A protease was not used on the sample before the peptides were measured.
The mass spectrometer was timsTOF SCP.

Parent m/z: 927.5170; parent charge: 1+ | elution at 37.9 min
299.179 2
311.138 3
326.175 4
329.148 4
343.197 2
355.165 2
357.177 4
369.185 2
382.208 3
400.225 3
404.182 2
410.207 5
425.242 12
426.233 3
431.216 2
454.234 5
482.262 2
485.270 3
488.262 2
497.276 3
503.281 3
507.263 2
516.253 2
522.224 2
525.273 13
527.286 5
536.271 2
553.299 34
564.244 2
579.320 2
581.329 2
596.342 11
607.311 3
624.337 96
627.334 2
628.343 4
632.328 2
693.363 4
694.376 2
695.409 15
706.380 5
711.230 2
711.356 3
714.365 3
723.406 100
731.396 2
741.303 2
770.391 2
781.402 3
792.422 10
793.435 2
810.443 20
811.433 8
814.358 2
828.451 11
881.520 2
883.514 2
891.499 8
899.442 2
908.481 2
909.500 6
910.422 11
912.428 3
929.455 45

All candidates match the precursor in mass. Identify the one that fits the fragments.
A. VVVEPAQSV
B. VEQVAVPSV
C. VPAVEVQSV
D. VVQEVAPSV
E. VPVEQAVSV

E, namely VPVEQAVSV.

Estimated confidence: confident
Peak identities: 311.138 EQA-H2O internal; 326.175 PVE internal; 329.148 EQA internal; 357.177 VEQ internal; 425.242 b4; 454.234 PVEQ internal; 485.270 y5-H2O; 503.281 y5; 525.273 PVEQA internal; 536.271 b5-NH3; 553.299 b5; 596.342 a6; 607.311 b6-NH3; 624.337 b6; 632.328 y6; 695.409 a7; 706.380 b7-NH3; 714.365 y7-NH3; 723.406 b7; 731.396 y7; 792.422 b8-H2O; 793.435 b8-H2O M+1; 810.443 b8; 811.433 b8 M+1; 828.451 y8; 909.500 precursor-H2O